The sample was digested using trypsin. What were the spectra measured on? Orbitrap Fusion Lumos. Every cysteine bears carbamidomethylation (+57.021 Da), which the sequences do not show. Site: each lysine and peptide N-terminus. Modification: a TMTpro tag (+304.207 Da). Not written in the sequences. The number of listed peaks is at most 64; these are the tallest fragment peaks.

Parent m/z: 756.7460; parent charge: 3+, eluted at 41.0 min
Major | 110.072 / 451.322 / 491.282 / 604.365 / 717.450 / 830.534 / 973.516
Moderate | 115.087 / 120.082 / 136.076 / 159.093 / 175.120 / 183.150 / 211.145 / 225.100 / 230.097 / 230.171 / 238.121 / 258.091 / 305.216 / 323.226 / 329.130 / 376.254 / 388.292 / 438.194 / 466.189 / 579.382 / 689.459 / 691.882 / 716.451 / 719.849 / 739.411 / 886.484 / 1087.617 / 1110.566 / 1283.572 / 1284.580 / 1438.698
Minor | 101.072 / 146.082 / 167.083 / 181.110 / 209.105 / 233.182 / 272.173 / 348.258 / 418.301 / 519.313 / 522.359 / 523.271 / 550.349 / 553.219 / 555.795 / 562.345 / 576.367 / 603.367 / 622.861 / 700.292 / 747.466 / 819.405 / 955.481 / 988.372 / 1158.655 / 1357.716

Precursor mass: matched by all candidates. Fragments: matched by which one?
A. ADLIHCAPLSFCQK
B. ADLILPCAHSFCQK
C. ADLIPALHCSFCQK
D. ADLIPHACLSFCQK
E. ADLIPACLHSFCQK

B, sequence ADLILPCAHSFCQK.

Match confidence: high
Marked peaks: 451.322 is y1 | 579.382 is y2 | 739.411 is y3 | 886.484 is y4 | 973.516 is y5 | 1110.566 is y6 | 555.795 is y6(2+) | 1438.698 is y9 | 719.849 is y9(2+) | 376.254 is b1 | 491.282 is b2 | 604.365 is b3 | 717.450 is b4 | 830.534 is b5 | 1087.617 is b7 | 1158.655 is b8 | 691.882 is b10(2+) | 348.258 is a1 | 576.367 is a3 | 689.459 is a4 | 181.110 is internal AH-CO | 183.150 is internal LP-CO | 209.105 is internal AH | 211.145 is internal LP | 225.100 is internal HS | 230.097 is internal PC-CO | 258.091 is internal PC | 329.130 is internal PCA | 466.189 is internal PCAH | 553.219 is internal PCAHS | 700.292 is internal PCAHSF | 101.072 is Imm-Q | 110.072 is Imm-H | 120.082 is Imm-F | 305.216 is tag ion